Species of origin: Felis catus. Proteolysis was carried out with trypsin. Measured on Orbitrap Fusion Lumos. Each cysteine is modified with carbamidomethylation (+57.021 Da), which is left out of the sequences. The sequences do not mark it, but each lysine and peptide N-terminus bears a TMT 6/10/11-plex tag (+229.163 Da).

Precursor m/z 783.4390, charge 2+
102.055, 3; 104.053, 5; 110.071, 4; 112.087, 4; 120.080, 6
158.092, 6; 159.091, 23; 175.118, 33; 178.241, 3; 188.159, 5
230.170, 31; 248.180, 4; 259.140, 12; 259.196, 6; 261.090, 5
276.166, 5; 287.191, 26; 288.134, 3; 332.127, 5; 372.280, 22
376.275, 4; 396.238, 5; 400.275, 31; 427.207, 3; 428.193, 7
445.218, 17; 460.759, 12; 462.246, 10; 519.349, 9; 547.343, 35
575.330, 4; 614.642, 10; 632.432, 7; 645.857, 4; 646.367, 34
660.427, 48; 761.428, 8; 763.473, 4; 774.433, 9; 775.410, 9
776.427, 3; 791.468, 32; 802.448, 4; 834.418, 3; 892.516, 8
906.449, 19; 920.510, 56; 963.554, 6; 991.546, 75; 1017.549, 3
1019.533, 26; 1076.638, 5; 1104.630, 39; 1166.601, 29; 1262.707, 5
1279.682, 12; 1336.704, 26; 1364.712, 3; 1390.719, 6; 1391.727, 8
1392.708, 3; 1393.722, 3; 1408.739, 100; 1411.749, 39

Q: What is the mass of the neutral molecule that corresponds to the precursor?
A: The value is 1564.863 Da, the product of (m/z − 1.00728) and 2.

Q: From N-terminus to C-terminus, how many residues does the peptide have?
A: A total of 11 residues.

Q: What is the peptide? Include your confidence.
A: GLFLMEAIWTR
How sure: secure, 99%
Alternatives: none in contention

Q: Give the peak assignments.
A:
ion	m/z
b7	991.546
b6	920.510
b4	660.427
b8	1104.630
b3	547.343
y5	646.367
y1	175.118
b5	791.468
b2	400.275
cleaved tag	230.170
y9	1166.601
y8	1019.533
b1	287.191
immonium W	159.091
a2	372.280
y7	906.449
y3-NH3	445.218
y10	1279.682
y2-NH3	259.140
y3	462.246
y6	775.410
a3	519.349
precursor-H2O^2	774.433
a6	892.516
a4	632.432
a1	259.196
y1-NH3	158.092
a7	963.554
immonium F	120.080
internal ME	261.090
internal MEA	332.127
y2	276.166
a8	1076.638
immonium M	104.053
y4	575.330
a5	763.473
immonium R-NH3	112.087
internal WT	288.134
immonium E	102.055

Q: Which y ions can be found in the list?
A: y1, y2, y3, y4, y5, y6, y7, y8, y9 and y10.

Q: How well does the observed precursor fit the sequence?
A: Theoretical m/z 783.4392; mass error -0.3 ppm.

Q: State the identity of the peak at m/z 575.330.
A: m/z 575.330, ion y4, the last 4 residues (IWTR), charge 1+.

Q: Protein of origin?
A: Trans-1,2-dihydrobenzene-1,2-diol dehydrogenase (BAX, A0ABI7Y9R1), residues 117 to 127.